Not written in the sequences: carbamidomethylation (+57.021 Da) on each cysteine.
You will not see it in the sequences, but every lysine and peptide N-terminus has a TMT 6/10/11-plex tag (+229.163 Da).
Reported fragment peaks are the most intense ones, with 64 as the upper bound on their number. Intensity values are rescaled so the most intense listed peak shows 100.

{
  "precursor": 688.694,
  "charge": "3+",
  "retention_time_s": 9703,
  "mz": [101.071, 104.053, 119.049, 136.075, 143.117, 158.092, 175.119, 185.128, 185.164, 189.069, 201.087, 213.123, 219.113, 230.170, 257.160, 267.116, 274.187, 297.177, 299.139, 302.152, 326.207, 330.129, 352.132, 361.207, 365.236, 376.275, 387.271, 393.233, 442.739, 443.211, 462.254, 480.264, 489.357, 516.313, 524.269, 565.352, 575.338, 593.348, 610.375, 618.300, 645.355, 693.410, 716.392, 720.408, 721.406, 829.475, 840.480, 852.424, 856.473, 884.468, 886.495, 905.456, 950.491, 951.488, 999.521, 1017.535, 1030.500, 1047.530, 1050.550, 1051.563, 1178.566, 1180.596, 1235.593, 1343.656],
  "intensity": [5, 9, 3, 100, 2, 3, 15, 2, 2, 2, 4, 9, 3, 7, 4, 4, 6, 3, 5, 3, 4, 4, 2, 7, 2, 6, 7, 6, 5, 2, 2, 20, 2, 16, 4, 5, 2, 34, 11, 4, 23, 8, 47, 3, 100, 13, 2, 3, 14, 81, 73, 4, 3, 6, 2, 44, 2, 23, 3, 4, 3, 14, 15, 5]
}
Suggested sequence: YSLQYYMGLAEELVR
Assignment confidence: near certain
Intensity explained: 88%; Backbone bonds with an ion: 14 of 14; Protein match: pyruvate carboxylase (PC, A0ABI8ASF2); Residues: 783-797; Species: Felis catus; Observed mass: 2063.060 Da; Order taken from the database: none
Marked peaks: 721.406: b4, 136.075: Y immonium, 884.468: b5, 886.495: y8, 716.392: y6, 1017.535: y9, 593.348: b3, 645.355: y5, 1047.530: b6, 480.264: b2, 516.313: y4, 1235.593: b8, 175.119: y1, 856.473: a5, 1180.596: y10, 829.475: y7, 104.053: M immonium, 693.410: a4, 387.271: y3, 230.170: tag ion, 393.233: b1, 274.187: y2, 1343.656: y11, 101.071: Q immonium, 565.352: a3, 257.160: y2-NH3, 201.087: int AE, 330.129: int AEE, 1178.566: b7, 158.092: y1-NH3, 302.152: int MGL, 575.338: b3-H2O, 189.069: int MG, 462.254: b2-H2O, 365.236: a1, 443.211: int LAEE, 1030.500: b6-NH3, 352.132: int YMG, 185.128: int LA, 999.521: y9-H2O

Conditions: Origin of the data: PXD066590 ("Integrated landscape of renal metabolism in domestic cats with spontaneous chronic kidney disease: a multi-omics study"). Species sampled: Felis catus. Conditions of this sample: material: kidney cortex. The proteins underwent trypsin digestion. The mass spectrometer used for acquisition was Orbitrap Fusion Lumos.